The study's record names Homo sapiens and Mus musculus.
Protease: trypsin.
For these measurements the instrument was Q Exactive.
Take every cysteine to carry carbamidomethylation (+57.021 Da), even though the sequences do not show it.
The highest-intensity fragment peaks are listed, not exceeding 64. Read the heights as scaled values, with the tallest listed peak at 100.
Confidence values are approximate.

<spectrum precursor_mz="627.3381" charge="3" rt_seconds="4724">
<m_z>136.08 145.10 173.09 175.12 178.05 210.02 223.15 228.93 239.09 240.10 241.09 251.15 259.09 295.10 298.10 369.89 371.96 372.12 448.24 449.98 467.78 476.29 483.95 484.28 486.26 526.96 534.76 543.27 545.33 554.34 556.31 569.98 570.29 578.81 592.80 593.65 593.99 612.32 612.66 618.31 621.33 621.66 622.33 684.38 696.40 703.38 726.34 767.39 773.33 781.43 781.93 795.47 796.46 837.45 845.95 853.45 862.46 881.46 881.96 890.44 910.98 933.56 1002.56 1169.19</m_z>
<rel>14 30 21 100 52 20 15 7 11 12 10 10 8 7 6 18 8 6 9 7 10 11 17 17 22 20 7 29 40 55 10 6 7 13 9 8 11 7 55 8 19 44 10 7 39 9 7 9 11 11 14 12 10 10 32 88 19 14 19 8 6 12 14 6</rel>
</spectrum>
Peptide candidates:
* TAEENLDRRVPIPVDR, 0.90
Modifications: none | Elemental formula: C79H134N26O27 | Monoisotopic mass: 1878.9912 Da | Error: +0.7 ppm | Intensity explained: 59% | Neutral mass: 1878.992 Da
Labelled peaks: a2 (145.10) | b2 (173.09) | y1 (175.12) | internal EE (259.09) | y8(2+) (476.29) | y4 (486.26) | y13(3+) (526.96) | b9-17(2+) (534.76) | b9(2+) (543.27) | y9-18(2+) (545.33) | y9(2+) (554.34) | y14(3+) (569.98) | b10(2+) (592.80) | y15(3+) (593.65) | y15(3+) isotope (593.99) | precursor-18(3+) (621.33) | precursor-17(3+) (621.66) | y6 (696.40) | b7 (773.33) | y13-17(2+) (781.43) | y13-17(2+) isotope (781.93) | y7 (795.47) | y14-17(2+) (845.95) | b15(2+) (853.45) | y15-17(2+) (881.46) | y15-17(2+) isotope (881.96) | y8-18 (933.56)